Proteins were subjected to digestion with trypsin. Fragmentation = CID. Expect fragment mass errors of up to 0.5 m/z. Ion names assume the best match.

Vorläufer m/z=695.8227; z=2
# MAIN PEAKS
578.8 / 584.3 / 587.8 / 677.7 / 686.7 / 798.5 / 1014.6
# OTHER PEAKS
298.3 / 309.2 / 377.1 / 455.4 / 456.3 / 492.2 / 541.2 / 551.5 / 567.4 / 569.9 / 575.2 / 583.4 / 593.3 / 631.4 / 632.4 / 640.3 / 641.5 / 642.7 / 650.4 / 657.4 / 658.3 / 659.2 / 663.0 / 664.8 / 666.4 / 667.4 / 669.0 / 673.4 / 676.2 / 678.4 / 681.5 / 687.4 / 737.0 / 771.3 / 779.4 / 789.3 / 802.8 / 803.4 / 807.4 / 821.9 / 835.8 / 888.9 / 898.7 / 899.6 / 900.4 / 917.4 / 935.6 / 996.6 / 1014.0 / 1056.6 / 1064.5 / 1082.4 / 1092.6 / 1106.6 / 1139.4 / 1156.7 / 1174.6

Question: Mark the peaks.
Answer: 309.2 [y3 +GPK(+8)]; 456.3 [y4 +F]; 584.3 [y5 +Q]; 798.5 [y7 +TI]; 899.6 [y8 +T]; 1014.6 [y9 +D]; 1174.6 [y10 +C(cam)]; 587.8 [y10(2+)]; 377.1 [b3 +SEC(cam)]; 492.2 [b4 +D]; 593.3 [b5 +T]; 807.4 [b7 +TI]; 935.6 [b8 +Q]; 1082.4 [b9 +F]; 567.4 [y5-17]; 996.6 [y9-18]; 575.2 [b5-18]; 676.2 [b6-18]; 789.3 [b7-18]; 917.4 [b8-18]; 1064.5 [b9-18]; 686.7 [p-18(2+)]; 900.4 [y8 isotope]

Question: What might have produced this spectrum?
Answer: SEC(cam)DTTIQFGPK(+8)
Match probability: 0.99
Next best: none

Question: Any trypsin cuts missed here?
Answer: None.

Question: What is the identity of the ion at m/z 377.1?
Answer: m/z: 377.1 | Ion: b3 | Description: the first 3 residues (SEC), charge 1+

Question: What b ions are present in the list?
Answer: b3, b4, b5, b7, b8 and b9.